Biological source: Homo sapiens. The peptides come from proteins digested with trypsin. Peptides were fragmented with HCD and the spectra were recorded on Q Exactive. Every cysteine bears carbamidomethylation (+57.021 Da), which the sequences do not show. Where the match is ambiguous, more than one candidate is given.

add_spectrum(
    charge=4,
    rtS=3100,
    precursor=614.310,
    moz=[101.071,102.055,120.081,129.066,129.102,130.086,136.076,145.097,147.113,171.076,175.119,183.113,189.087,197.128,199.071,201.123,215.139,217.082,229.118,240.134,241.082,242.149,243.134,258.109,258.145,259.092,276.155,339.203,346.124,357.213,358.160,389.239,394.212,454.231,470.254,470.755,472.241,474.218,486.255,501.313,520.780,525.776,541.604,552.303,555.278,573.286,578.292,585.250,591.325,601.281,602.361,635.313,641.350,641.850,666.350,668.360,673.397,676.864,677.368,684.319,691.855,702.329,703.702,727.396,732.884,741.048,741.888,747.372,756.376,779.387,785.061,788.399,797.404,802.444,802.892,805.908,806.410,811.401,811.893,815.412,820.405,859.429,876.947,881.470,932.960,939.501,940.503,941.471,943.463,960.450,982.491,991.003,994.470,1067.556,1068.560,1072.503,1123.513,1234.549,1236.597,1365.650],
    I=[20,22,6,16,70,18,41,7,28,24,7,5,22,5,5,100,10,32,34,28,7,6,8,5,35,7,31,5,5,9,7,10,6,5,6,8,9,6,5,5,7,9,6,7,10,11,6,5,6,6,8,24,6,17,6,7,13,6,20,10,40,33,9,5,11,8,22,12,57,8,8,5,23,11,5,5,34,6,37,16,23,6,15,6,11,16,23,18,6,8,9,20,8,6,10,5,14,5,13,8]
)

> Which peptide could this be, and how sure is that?
TN[Deamidated]EKVELQELNDRFANYIEK (firm)

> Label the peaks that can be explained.
immonium Q: 101.071
immonium E: 102.055
immonium F: 120.081
y1-H2O: 129.102
y1-NH3: 130.086
immonium Y: 136.076
y1: 147.113
a2: 189.087
b2-H2O: 199.071
VE-CO internal: 201.123
EL-CO internal: 215.139
b2: 217.082
VE internal: 229.118
LQ internal: 242.149
EL internal: 243.134
QE internal: 258.109
y2-H2O: 258.145
y2: 276.155
EKV-H2O internal: 339.203
b3: 346.124
EKV internal: 357.213
y3: 389.239
b8(2+): 472.241
b4: 474.218
EKVE internal: 486.255
y8(2+): 520.780
y4: 552.303
b5-H2O: 555.278
b5: 573.286
y9(2+): 578.292
y10(2+): 635.313
y5: 666.350
b6-H2O: 684.319
y11(2+): 691.855
b6: 702.329
y17(3+): 703.702
y12-H2O(2+): 747.372
y12(2+): 756.376
y19(3+): 785.061
b7-H2O: 797.404
y13-H2O(2+): 811.401
y13-NH3(2+): 811.893
b7: 815.412
y13(2+): 820.405
b14(2+): 859.429
y14(2+): 876.947
y15-NH3(2+): 932.960
y15(2+): 941.471
b8: 943.463
y16-NH3(2+): 982.491
y16(2+): 991.003

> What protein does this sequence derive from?
Desmin (DES, P17661), residues 106 to 125.

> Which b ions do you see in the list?
b2, b3, b4, b5, b6, b7, b8 and b14.

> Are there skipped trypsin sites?
Missed cleavages: 2; C-terminal to K4 and R13.

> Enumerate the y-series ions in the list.
y1, y2, y3, y4, y5, y8, y9, y10, y11, y12, y13, y14, y15, y16, y17 and y19.